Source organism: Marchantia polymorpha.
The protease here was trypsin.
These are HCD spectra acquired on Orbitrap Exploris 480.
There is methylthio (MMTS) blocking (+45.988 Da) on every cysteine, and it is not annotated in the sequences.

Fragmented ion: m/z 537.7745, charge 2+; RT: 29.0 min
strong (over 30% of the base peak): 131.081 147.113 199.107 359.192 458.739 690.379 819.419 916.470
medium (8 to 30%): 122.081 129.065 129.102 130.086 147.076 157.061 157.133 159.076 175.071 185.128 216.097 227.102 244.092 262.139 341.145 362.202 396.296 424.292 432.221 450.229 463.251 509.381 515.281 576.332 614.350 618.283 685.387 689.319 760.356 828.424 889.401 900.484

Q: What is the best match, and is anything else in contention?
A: SAPENLTGSAK (prob. 99%)

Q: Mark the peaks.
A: 129.102: y1-18, 130.086: y1-17, 131.081: a2, 147.113: y1, 159.076: b2, 199.107: int PE-28, 216.097: int GSA, 227.102: int PE, 244.092: int EN, 341.145: int PEN, 359.192: int LTGS, 362.202: y4, 450.229: y9-17^2+, 458.739: y9^2+, 463.251: y5, 576.332: y6, 690.379: y7, 819.419: y8, 916.470: y9
Further peaks fit a co-eluting peptide: LAEAAADEAGR, 2+, precursor 537.26. Ions: 185.128: b2, 432.221: y4, 618.283: y6, 689.319: y7, 760.356: y8, 889.401: y9